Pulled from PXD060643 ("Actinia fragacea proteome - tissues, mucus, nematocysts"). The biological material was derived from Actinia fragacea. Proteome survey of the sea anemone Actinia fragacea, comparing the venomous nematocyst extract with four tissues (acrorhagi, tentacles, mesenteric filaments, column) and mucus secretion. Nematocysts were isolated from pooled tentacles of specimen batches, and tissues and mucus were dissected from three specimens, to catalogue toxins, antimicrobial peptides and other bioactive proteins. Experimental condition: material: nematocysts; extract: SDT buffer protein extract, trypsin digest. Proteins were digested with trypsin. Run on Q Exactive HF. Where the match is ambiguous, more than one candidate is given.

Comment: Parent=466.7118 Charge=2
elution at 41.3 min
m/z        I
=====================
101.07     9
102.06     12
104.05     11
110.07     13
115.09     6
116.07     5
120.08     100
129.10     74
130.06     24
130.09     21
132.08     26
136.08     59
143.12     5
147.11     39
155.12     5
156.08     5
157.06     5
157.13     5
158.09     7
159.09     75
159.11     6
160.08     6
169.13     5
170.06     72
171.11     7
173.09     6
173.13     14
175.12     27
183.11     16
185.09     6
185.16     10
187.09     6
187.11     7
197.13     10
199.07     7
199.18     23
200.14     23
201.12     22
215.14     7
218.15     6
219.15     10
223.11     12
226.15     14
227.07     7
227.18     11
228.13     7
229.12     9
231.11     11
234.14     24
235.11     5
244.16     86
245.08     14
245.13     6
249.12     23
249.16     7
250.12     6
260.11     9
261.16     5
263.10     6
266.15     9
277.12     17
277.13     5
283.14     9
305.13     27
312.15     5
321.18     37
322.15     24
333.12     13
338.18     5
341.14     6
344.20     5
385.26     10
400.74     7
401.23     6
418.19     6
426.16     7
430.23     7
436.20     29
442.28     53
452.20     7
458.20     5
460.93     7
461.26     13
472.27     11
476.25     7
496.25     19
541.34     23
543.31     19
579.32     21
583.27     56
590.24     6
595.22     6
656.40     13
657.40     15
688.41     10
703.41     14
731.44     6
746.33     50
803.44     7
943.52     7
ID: WYFDSSK 99%
Molecular formula: C45H57N9O13; Monoisotopic mass: 931.4076 Da; Share of listed intensity explained: 36%; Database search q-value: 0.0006
Interpreted peaks: imm(F) 120.08, y(1)-H2O 129.10, y(1)-NH3 130.09, imm(Y) 136.08, y(1) 147.11, imm(W) 159.09, y(2) 234.14, y(3) 321.18, a(2) 322.15, y(4)-H2O 418.19, internal YFD 426.16, y(4) 436.20, precursor-NH3++ 458.20, y(5) 583.27, y(6) 746.33